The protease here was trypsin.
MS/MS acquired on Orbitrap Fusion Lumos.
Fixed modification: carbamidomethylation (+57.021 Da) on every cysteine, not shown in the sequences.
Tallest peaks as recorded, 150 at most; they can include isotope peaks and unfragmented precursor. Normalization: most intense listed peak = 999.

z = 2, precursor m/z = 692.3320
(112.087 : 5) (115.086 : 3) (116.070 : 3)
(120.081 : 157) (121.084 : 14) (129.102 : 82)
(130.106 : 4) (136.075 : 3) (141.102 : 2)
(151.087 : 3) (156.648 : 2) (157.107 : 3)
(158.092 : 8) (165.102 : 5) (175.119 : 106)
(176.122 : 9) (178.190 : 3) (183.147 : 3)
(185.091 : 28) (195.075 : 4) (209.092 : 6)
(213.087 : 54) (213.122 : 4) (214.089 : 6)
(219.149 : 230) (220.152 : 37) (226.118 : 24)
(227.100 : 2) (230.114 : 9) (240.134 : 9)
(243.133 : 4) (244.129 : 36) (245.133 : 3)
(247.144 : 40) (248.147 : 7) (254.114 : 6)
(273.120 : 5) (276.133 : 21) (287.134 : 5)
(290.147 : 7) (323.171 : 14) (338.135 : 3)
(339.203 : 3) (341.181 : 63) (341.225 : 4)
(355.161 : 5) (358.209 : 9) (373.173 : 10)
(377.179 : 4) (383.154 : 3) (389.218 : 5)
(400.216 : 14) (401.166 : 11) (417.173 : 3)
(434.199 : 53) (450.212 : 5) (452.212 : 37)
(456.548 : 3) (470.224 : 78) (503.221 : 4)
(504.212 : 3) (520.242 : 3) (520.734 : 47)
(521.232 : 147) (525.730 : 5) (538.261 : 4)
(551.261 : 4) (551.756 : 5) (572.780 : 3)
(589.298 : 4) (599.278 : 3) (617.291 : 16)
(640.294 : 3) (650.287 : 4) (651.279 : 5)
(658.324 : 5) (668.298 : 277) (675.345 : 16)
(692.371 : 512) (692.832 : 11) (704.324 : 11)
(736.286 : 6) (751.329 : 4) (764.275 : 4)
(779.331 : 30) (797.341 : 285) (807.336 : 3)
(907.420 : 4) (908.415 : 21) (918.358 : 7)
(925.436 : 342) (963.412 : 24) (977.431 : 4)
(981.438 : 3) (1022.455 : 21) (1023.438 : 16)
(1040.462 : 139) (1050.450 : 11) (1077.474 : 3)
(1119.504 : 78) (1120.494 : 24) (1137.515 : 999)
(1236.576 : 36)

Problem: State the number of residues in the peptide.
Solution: A total of 12 residues.

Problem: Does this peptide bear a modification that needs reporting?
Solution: Negative.

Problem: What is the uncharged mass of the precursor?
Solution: Neutral mass: 1382.649 Da; formula: (m/z − 1.00728) × 2.

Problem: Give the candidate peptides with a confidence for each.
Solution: FVPDKEFSGSDR - confident, 99%

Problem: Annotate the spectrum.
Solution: immonium R-NH3 (112.087); immonium F (120.081); immonium F 13C (121.084); y1-H2O+ (157.107); y1-NH3+ (158.092); y1+ (175.119); y1+ 13C (176.122); internal-PD-CO (185.091); internal-PD (213.087); internal-PD 13C (214.089); a2+ (219.149); a2+ 13C (220.152); internal-DK (244.129); internal-DK 13C (245.133); b2+ (247.144); b2+ 13C (248.147); y2-NH3+ (273.120); y2+ (290.147); internal-PDK (341.181); internal-DKE-H2O (355.161); internal-DKE (373.173); y3+ (377.179); y4-NH3+ (417.173); y4+ (434.199); internal-PDKE (470.224); y5-H2O+ (503.221); internal-DKEF (520.242); y9++ (520.734); y5+ (521.232); internal-PDKEF (617.291); y6-H2O+ (650.287); y6-NH3+ (651.279); y6+ (668.298); internal-PDKEFS (704.324); y7-H2O+ (779.331); y7+ (797.341); y8-H2O+ (907.420); y8-NH3+ (908.415); y8+ (925.436); y9-H2O+ (1022.455); y9-NH3+ (1023.438); y9+ (1040.462); y10-H2O+ (1119.504); y10+ (1137.515); y11+ (1236.576)

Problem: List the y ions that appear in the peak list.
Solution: y1, y2, y3, y4, y5, y6, y7, y8, y9, y10 and y11.

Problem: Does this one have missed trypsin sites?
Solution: 1; cleavage was missed after K5.